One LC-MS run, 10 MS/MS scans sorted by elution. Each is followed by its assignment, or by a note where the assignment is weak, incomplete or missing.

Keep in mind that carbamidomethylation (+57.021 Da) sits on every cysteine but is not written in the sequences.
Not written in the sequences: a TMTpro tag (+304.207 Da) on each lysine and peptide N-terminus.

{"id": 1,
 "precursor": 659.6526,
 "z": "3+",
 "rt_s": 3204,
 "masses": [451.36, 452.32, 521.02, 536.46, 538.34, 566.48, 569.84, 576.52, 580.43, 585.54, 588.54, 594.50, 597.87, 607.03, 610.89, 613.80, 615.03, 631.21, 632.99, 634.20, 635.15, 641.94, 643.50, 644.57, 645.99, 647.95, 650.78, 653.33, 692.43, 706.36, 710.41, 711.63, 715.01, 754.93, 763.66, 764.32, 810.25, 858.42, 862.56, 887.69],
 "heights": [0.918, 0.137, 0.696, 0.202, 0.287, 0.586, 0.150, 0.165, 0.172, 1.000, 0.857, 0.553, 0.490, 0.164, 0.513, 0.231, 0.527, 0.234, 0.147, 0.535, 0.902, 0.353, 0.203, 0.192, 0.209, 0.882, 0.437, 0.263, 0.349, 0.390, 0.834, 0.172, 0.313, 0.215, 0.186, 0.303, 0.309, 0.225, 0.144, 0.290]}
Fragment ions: 585.54 = b8-H3PO4++; 451.36 = y1+; 710.41 = y4+; 521.02 = b7-H3PO4++; 566.48 = y2+; 634.20 = b8++; 706.36 = b10++; 715.01 = b11-H3PO4++; 764.32 = b11++; 653.33 = y3+; 613.80 = b9-H3PO4++; 858.42 = b5+; 754.93 = b11-H2O++; 569.84 = b7++; 452.32 = y1+ isotope
ID: SSS(ph)VLS(ph)LEGSDK (confidence 0.40); alternatively SS(ph)SVLS(ph)LEGSDK (confidence 0.35); alternatively S(ph)SSVLS(ph)LEGSDK (confidence 0.20)
Protein match: Pleckstrin homology domain-containing family G member 3 (Plekhg3, Q4VAC9)
Position in protein: 757-768
Neutral mass: 1975.936 Da

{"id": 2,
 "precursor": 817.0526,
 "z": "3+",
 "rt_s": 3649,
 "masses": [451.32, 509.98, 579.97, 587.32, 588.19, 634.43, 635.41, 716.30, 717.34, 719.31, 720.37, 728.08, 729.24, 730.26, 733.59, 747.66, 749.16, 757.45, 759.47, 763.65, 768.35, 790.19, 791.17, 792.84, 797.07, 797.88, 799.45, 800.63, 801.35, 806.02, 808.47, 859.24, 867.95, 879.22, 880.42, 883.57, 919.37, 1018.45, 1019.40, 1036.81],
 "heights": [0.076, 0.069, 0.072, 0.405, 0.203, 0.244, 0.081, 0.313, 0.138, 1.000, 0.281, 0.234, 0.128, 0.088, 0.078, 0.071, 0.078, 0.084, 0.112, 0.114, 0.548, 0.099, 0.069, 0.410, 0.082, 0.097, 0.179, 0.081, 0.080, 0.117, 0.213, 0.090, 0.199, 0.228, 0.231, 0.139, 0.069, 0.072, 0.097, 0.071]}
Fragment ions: 587.32 = y5+; 716.30 = y6+; 634.43 = b3+; 879.22 = y7+; 588.19 = y5+ isotope; 717.34 = y6+ isotope; 635.41 = b3+ isotope; 1018.45 = b7+; 579.97 = b9-H2O++; 509.98 = b7++; 919.37 = b6+
ID: ESLPSTVSANS(ph)LYEPEGER (confidence 0.40); alternatively ESLPSTVS(ph)ANSLYEPEGER (confidence 0.40); alternatively ESLPS(ph)TVSANSLYEPEGER (confidence 0.05)
Protein match: Arf-GAP with coiled-coil, ANK repeat and PH domain-containing protein 2 (Acap2, Q6ZQK5)
Position in protein: 566-584
Neutral mass: 2448.136 Da

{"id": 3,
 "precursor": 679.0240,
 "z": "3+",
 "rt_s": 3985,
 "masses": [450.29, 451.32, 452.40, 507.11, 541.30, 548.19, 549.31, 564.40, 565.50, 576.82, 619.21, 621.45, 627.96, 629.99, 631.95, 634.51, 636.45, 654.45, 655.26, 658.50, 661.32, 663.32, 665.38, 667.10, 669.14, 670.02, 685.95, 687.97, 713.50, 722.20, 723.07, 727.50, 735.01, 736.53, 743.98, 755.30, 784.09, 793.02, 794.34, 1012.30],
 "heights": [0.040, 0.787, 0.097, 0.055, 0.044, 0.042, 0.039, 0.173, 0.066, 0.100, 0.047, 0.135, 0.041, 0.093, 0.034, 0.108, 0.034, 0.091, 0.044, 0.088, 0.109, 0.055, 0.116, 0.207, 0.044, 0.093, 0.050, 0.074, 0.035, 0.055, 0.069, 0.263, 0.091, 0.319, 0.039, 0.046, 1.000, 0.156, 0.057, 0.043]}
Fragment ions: 784.09 = b12-H2O++; 451.32 = y1+; 736.53 = b11++; 727.50 = b11-H2O++; 564.40 = y2+; 793.02 = b12++; 621.45 = b9++; 665.38 = y3+; 576.82 = b8-H2O++; 452.40 = y1+ isotope; 565.50 = y2+ isotope; 794.34 = y4+; 685.95 = b10++; 1012.30 = b6+; 548.19 = b2+; 743.98 = b12-H3PO4++
ID: DQSS(ph)PLSAAETLK (confidence 0.65); alternatively DQS(ph)SPLSAAETLK (confidence 0.15); alternatively DQSSPLS(ph)AAETLK (confidence 0.15)
Protein match: Iroquois-class homeodomain protein IRX-1 (Irx1, P81068)
Position in protein: 264-276
Neutral mass: 2034.050 Da

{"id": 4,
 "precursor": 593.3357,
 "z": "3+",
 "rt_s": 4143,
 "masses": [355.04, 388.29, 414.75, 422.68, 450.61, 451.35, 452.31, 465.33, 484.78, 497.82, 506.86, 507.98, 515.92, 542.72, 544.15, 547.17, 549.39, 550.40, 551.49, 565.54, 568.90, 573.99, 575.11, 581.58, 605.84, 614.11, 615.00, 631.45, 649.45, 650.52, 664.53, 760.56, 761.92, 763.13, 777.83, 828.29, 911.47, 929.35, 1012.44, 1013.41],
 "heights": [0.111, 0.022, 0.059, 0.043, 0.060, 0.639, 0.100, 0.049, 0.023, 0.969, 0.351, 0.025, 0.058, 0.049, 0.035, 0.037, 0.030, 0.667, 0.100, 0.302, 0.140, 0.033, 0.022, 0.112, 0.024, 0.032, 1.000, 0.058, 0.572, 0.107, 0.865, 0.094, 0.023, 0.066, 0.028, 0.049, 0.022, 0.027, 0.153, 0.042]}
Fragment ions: 615.00 = b9++; 664.53 = b10++; 550.40 = y2+; 451.35 = y1+; 649.45 = y3+; 506.86 = b7-H2O++; 565.54 = b8++; 1012.44 = b7-H2O+; 650.52 = y3+ isotope; 551.49 = y2+ isotope; 452.31 = y1+ isotope; 414.75 = b5++; 515.92 = b7++; 631.45 = y3-H2O+; 828.29 = b5+; 465.33 = b6++; 1013.41 = b7-H2O+ isotope; 929.35 = b6+; 605.84 = b9-H2O++; 911.47 = b6-H2O+
ID: S(ph)GDALTTVVVK (confidence 0.95)
Molecular formula: C63[13C]14H135N14[15N]4O26P
Protein match: Smad nuclear-interacting protein 1 (Snip1, Q8BIZ6)
Position in protein: 18-28
Neutral mass: 1776.985 Da

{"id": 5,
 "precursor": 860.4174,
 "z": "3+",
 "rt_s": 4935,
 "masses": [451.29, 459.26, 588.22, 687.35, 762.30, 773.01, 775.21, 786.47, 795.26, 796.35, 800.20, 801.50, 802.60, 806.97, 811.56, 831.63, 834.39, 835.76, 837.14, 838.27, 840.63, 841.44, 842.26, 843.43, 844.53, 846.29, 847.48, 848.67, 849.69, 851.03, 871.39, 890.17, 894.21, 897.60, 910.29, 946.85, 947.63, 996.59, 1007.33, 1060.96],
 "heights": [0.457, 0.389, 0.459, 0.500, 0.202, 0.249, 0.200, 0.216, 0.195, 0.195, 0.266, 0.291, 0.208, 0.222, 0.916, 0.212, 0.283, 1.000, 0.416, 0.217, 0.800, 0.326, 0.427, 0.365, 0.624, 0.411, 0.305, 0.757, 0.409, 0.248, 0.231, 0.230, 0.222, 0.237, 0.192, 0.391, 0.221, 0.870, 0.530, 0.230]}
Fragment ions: 996.59 = b15++; 1007.33 = b5+; 687.35 = y6+; 588.22 = y5+; 946.85 = b14++; 459.26 = y4+; 834.39 = y16-H2O++; 871.39 = y8+; 1060.96 = b16++; 894.21 = b4+; 796.35 = b4-H3PO4+ or b11-H2O++
ID: S(ph)CVYISSSPDEVALVEGVQR (confidence 0.60); alternatively SCVYISSS(ph)PDEVALVEGVQR (confidence 0.15); alternatively SCVYIS(ph)SSPDEVALVEGVQR (confidence 0.05); alternatively SCVYISS(ph)SPDEVALVEGVQR (confidence 0.05)
Neutral mass: 2578.230 Da

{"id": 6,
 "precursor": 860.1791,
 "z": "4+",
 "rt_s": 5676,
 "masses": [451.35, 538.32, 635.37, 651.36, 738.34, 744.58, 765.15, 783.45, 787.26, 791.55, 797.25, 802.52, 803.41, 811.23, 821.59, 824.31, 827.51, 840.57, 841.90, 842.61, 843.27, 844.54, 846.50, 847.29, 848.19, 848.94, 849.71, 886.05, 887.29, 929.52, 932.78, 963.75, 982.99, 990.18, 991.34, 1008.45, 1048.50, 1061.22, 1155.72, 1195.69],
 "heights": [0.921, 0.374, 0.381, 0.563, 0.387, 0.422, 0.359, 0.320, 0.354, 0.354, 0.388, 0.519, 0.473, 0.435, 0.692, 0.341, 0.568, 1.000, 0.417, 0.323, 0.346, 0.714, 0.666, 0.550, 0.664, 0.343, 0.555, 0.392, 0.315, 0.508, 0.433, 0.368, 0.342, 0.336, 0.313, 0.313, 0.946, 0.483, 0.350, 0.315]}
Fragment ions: 1048.50 = b7+; 451.35 = y1+; 802.52 = y4+; 635.37 = y3+; 538.32 = y2+; 787.26 = y13++; 1195.69 = y20++
ID: EGNNTDLPYLEENAATAASVASLS(ph)PSK (confidence 0.50)
Neutral mass: 3436.687 Da

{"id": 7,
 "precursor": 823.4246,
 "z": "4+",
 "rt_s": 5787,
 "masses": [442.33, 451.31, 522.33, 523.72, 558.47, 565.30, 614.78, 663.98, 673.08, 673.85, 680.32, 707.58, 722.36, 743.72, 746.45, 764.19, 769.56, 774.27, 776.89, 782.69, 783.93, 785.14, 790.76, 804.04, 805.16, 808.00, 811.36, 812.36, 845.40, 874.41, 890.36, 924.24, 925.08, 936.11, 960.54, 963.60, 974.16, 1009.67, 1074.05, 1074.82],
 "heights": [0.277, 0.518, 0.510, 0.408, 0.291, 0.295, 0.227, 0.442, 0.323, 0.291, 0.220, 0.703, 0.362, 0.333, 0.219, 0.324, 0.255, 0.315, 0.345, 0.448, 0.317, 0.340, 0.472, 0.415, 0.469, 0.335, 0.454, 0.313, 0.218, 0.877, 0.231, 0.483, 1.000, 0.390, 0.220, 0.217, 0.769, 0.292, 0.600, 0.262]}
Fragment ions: 874.41 = y13++; 974.16 = y15++; 707.58 = y10++; 1074.05 = y17++; 451.31 = y1+; 936.11 = y22+++; 722.36 = b9++; 776.89 = b17+++; 565.30 = y2+; 442.33 = b5-H3PO4++; 890.36 = b13-H3PO4++; 680.32 = y3+; 746.45 = b4-H3PO4+; 845.40 = y12++; 963.60 = y6+
ID: T(ph)FPNHYSIVTGLYPESHGIIDNK (confidence 0.85); alternatively TFPNHYS(ph)IVTGLYPESHGIIDNK (confidence 0.10)
Molecular formula: C135[13C]14H227N32[15N]4O45P
Protein match: Ectonucleotide pyrophosphatase/phosphodiesterase family member 1 (Enpp1, P06802)
Position in protein: 238-260
Neutral mass: 3289.669 Da

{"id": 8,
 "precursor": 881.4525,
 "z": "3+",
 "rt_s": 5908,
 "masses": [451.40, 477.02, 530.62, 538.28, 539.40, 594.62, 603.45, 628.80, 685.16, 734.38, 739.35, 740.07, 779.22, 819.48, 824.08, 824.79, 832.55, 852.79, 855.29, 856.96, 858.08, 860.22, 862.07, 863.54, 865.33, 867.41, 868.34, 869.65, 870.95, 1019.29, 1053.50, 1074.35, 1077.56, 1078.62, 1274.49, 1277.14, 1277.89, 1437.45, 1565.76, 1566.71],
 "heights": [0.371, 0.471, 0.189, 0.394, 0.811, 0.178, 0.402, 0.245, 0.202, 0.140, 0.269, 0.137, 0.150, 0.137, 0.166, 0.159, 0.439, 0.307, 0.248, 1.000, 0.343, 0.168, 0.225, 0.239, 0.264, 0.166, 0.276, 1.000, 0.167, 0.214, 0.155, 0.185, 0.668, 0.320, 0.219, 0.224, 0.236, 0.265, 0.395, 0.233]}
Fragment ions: 539.40 = y7++; 1077.56 = y7+; 603.45 = y8++; 1565.76 = b10+; 538.28 = y2+; 451.40 = y1+; 1078.62 = y7+ isotope; 739.35 = y4+; 1437.45 = b9+; 628.80 = b8-H2O++; 1566.71 = b10+ isotope; 1274.49 = b8+; 685.16 = y9++; 1074.35 = b6+; 867.41 = y5+; 1053.50 = b15++; 734.38 = b10-H3PO4++
ID: LSSS(ph)EWSLYQPLQNSSK (confidence 0.30); alternatively LSS(ph)SEWSLYQPLQNSSK (confidence 0.30); alternatively LS(ph)SSEWSLYQPLQNSSK (confidence 0.30); alternatively LSSSEWS(ph)LYQPLQNSSK (confidence 0.05)
Protein match: Tyrosine-protein phosphatase non-receptor type 13 (Ptpn13, Q64512)
Position in protein: 928-944
Neutral mass: 2641.336 Da

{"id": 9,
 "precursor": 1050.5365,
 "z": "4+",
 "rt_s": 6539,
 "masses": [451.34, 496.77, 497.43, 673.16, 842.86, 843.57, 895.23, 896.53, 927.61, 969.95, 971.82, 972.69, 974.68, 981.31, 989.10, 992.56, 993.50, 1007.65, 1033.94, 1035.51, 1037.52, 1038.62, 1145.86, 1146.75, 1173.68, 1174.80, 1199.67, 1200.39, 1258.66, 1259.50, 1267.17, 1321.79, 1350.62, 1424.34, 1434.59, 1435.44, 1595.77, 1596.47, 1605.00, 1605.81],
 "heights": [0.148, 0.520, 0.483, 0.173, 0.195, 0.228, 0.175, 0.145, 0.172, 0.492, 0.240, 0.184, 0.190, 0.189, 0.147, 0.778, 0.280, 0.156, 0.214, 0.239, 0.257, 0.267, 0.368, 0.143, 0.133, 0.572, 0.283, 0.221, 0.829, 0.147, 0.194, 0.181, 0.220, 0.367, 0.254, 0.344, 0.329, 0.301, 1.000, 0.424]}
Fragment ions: 992.56 = y6+; 496.77 = y6++; 993.50 = y6+ isotope; 1434.59 = b26++; 971.82 = b18-H3PO4++ or b17++; 1350.62 = b24++; 842.86 = y14++; 974.68 = y6-H2O+; 981.31 = b6+; 451.34 = y1+; 1173.68 = b21-H3PO4++
ID: SLS(ph)PVLPAAHGSAPASDPCFPAPSPAPAATPPEAFK (confidence 0.65); alternatively S(ph)LSPVLPAAHGSAPASDPCFPAPSPAPAATPPEAFK (confidence 0.10)
Neutral mass: 4198.117 Da

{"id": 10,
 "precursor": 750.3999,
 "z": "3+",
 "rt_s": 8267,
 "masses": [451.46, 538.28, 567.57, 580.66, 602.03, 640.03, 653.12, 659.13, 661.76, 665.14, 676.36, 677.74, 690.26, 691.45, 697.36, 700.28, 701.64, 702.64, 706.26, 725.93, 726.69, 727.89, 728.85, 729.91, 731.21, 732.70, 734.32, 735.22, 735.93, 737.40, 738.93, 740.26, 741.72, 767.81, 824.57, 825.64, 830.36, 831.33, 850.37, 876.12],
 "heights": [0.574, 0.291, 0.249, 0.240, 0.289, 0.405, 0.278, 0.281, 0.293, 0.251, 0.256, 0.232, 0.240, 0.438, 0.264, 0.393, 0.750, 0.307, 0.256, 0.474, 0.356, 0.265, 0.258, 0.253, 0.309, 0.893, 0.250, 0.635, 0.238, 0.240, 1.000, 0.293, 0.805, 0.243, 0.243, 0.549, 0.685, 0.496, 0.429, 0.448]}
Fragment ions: 830.36 = b5+; 640.03 = b9++; 700.28 = y6+; 740.26 = y7-NH3+; 661.76 = y12++
ID: VAIIEPGFFLTGVTS(ph)SAR (confidence 0.45); alternatively VAIIEPGFFLTGVTSS(ph)AR (confidence 0.20); alternatively VAIIEPGFFLTGVT(ph)SSAR (confidence 0.15)
Neutral mass: 2248.178 Da

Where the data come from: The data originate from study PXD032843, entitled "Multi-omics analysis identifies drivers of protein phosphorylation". Organism(s): Mus musculus. Digestion protease: trypsin. The fragmentation method was CID. Low-resolution MS/MS; allow 0.5 m/z on fragment masses.